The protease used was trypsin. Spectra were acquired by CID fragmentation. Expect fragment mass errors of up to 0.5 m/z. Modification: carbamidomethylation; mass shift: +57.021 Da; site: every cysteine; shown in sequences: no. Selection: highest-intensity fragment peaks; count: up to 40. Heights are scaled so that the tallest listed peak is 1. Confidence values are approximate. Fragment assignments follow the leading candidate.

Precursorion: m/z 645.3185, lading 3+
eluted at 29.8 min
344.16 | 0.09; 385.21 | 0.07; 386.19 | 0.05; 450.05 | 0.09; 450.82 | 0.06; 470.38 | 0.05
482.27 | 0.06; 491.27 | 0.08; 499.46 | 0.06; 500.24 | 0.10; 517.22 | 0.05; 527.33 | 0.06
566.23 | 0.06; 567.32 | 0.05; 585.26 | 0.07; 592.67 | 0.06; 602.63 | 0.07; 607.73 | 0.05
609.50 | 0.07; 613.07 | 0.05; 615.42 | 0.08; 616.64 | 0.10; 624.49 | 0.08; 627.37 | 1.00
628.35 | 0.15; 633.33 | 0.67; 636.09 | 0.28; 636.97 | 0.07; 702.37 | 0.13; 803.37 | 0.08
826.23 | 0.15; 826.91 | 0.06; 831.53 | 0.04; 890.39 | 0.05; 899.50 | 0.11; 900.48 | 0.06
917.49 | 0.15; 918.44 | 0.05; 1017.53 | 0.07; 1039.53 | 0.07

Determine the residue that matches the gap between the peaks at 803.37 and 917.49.
The residue mass of asparagine (N) is 114.04, which matches the gap of 114.12.

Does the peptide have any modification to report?
Yes, it has a heavy SILAC label on K1 and a heavy SILAC label on K20.

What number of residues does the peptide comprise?
It has 20 residues.

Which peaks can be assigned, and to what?
566.23 b(12)++; 615.42 y(6); 616.64 b(13)++; 702.37 y(7); 803.37 y(8); 831.53 b(9); 899.50 y(19)++ or y(9)-H2O; 917.49 y(9); 1017.53 b(11)

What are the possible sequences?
{"K(+8.01)SGSTGFGTSVNTSSNATSK(+8.01)": "99%"}

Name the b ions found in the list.
b9, b11, b12 and b13.